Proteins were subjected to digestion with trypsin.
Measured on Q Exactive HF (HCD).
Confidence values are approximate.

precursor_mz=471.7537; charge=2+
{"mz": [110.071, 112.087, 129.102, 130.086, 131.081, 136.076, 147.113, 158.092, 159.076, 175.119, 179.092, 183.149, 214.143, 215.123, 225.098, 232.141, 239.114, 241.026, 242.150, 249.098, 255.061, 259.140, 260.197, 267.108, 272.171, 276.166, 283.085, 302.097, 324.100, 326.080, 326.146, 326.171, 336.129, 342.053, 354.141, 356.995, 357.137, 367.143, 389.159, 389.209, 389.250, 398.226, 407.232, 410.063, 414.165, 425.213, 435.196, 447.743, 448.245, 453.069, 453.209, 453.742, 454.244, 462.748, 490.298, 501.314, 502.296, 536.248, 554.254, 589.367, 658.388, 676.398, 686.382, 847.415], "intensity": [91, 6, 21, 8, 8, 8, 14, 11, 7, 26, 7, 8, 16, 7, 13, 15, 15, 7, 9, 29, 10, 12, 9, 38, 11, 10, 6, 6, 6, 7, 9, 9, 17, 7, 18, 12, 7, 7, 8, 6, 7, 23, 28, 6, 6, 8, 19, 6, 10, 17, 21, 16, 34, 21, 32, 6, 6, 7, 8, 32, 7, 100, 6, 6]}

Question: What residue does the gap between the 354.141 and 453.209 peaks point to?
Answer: The interval measures 99.068 and matches valine (V), residue mass 99.068.

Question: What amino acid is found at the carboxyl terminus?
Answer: Arginine (R)

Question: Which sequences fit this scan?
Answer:
* (ac)-SHSVTITR	99%

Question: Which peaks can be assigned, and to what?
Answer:
175.119: y1
276.166: y2
389.250: y3
490.298: y4
589.367: y5
676.398: y6
407.232: y7++
267.108: b2
354.141: b3
453.209: b4
554.254: b5
158.092: y1-NH3
259.140: y2-NH3
658.388: y6-H2O
398.226: y7-H2O++
249.098: b2-H2O
336.129: b3-H2O
435.196: b4-H2O
536.248: b5-H2O
239.114: a2
326.146: a3
425.213: a4
462.748: p-H2O++
225.098: internal HS
110.071: immonium H
112.087: immonium R-NH3

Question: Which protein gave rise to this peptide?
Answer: LD04844p (Dmel\CG1572, Q9VYX8), residues 2 to 9.

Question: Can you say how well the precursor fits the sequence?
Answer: -0.2 ppm, based on a calculated m/z of 471.7538.

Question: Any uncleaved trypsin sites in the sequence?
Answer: There are none.